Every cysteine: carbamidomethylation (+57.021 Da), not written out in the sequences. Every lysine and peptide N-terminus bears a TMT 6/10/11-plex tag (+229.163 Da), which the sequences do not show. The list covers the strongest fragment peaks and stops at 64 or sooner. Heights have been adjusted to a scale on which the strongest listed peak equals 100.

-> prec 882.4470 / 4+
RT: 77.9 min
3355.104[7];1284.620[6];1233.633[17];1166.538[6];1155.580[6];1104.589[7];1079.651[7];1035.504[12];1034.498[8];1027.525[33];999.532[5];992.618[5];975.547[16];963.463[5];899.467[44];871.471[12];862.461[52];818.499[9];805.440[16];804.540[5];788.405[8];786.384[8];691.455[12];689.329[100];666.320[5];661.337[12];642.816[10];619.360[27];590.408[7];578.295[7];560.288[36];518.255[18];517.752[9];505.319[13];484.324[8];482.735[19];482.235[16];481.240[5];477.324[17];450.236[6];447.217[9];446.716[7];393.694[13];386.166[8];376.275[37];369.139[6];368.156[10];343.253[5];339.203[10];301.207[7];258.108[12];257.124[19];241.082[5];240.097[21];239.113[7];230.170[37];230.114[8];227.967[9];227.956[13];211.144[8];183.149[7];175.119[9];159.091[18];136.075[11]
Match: ASGDEPLQQEVDLGQQQQIEELGWNEK, 99%
PTMs: only the fixed ones | Formula: C146[13C]8H242N38[15N]2O54 | Backbone bonds with an ion: 16 of 26 | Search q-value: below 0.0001 | Protein: Tiggrin (Tig, Q9VMD9) | Stretches of unproven order: S2-D4, V11-I19
Fragment annotation: y1 376.275 | y2 505.319 | y3 619.360 | y4 805.440 | y5 862.461 | y6 975.547 | y7 1104.589 | y8 1233.633 | b1 301.207 | b4 560.288 | b5 689.329 | b6 786.384 | b7 899.467 | b8 1027.525 | b9 1155.580 | b10 1284.620 | a5 661.337 | a7 871.471 | a8 999.532 | PL-CO internal 183.149 | PL internal 211.144 | QE-CO internal 230.114 | QE-H2O internal 240.097 | QQ internal 257.124 | QE internal 258.108 | PLQ internal 339.203 | QQE-H2O internal 368.156 | QQE internal 386.166 | imm W 159.091 | intact tag 230.170

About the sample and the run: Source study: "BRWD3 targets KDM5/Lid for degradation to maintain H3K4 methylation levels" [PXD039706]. Sample origin: Drosophila melanogaster. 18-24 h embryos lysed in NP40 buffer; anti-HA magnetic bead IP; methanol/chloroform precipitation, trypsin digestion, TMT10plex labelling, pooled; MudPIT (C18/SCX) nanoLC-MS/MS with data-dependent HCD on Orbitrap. Conditions of this sample: material: embryos; time: 18-24 h after egg laying; extract: anti-HA immunoprecipitation; mixed conditions: BRWD3-HA IP and Oregon-R control IP, 3 replicates each. Proteolysis: trypsin. Recorded with HCD fragmentation (instrument: Orbitrap Fusion).